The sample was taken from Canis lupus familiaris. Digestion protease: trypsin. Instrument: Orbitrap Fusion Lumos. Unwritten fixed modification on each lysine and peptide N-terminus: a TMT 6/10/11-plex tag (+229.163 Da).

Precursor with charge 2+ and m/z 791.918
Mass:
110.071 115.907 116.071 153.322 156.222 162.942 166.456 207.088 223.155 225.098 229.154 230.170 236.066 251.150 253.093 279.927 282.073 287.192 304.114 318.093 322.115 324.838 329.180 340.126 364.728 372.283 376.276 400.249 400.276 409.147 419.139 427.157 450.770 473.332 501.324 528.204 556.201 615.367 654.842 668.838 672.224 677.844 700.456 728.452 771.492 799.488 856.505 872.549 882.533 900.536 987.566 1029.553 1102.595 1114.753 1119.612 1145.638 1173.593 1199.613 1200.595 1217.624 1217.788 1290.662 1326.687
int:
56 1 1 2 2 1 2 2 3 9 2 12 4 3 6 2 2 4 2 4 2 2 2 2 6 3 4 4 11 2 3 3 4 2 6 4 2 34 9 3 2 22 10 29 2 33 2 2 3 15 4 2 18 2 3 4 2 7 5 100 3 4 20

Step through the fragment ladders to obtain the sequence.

Since the precursor at m/z 791.918 has charge 2+, its neutral mass is 1581.821 Da.

We read the b series from the N-terminus, starting from a proton (1.007):
b1 287.192: +286.185 = G with the terminal +229.16
b2 400.276: +113.084 = L/I
b3 501.324: +101.048 = T
b4 615.367: +114.043 = N
b5 728.452: +113.085 = L/I
b6 799.488: +71.036 = A
b7 900.536: +101.048 = T
b8 987.566: +87.030 = S
b9 1102.595: +115.029 = D
b10 1217.624: +115.029 = D
How far from the last b ion to MH+ minus water? 347.19 = a stretch of undetermined residues

Partial sequence: GLTNLATSDD{347.19}. Read L as L or I.

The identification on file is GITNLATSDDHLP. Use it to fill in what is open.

HLP weighs 347.196, for the gap of 347.19.
Calculated mass 1581.820 Da; observed 1581.821 Da.

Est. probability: 99%
Identified fragments: 110.071 is H immonium | 116.071 is y(1) | 223.155 is internal-HL-CO | 225.098 is internal-DH-CO | 229.154 is y(2) | 230.170 is intact tag | 251.150 is internal-HL | 253.093 is internal-DH | 287.192 is b(1) | 304.114 is internal-TSD | 318.093 is internal-SDD | 329.180 is internal-ITN | 372.283 is a(2) | 400.276 is b(2) | 419.139 is internal-TSDD | 473.332 is a(3) | 501.324 is b(3) | 615.367 is b(4) | 668.838 is b(11)-H2O++ | 677.844 is b(11)++ | 700.456 is a(5) | 728.452 is b(5) | 771.492 is a(6) | 799.488 is b(6) | 882.533 is b(7)-H2O | 900.536 is b(7) | 987.566 is b(8) | 1102.595 is b(9) | 1199.613 is b(10)-H2O | 1200.595 is b(10)-NH3 | 1217.624 is b(10)